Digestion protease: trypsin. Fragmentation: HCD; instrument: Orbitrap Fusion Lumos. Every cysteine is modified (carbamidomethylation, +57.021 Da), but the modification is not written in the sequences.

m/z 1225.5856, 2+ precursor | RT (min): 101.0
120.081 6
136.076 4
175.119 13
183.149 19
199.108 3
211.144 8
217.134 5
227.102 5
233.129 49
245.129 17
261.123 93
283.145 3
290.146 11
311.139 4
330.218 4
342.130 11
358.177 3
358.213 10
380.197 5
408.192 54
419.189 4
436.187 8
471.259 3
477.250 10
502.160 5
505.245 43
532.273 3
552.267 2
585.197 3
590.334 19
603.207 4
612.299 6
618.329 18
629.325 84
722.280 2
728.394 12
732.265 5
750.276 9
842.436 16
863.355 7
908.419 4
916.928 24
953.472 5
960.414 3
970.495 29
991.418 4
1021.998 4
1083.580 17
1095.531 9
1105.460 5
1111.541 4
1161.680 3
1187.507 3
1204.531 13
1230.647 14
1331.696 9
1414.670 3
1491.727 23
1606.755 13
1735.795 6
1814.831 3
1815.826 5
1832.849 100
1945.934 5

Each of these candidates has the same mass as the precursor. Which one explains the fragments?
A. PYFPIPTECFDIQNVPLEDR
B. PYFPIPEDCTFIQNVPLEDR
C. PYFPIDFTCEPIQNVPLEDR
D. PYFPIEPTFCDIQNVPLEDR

B: PYFPIPEDCTFIQNVPLEDR.

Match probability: 99%
Assignments: 1832.849 is y15, 261.123 is b2, 629.325 is y5, 408.192 is b3, 233.129 is a2, 505.245 is b4, 970.495 is y8, 916.928 is y15^2, 1491.727 is y12, 183.149 is int(PI-CO), 590.334 is a5, 618.329 is b5, 245.129 is int(FP), 1083.580 is y9, 842.436 is y7, 1230.647 is y10, 1606.755 is y13, 175.119 is y1, 728.394 is y6, 342.130 is int(PED), 290.146 is y2, 477.250 is a4, 358.213 is int(FPI), 1331.696 is y11, 750.276 is int(PEDCTF), 1095.531 is y18^2, 211.144 is int(PI), 120.081 is F immonium, 612.299 is y5-NH3, 1735.795 is y14, 217.134 is int(FP-CO), 227.102 is int(PE), 1815.826 is y15-NH3, 502.160 is int(PEDC), 380.197 is a3, 953.472 is y8-NH3, 1945.934 is y16, 603.207 is int(PEDCT), 419.189 is y3, 908.419 is y15-NH3^2, 1021.998 is y17^2, 311.139 is int(YF), 136.076 is Y immonium, 1814.831 is y15-H2O, 283.145 is int(YF-CO), 199.108 is int(PE-CO), 532.273 is y4, 552.267 is int(PIPED)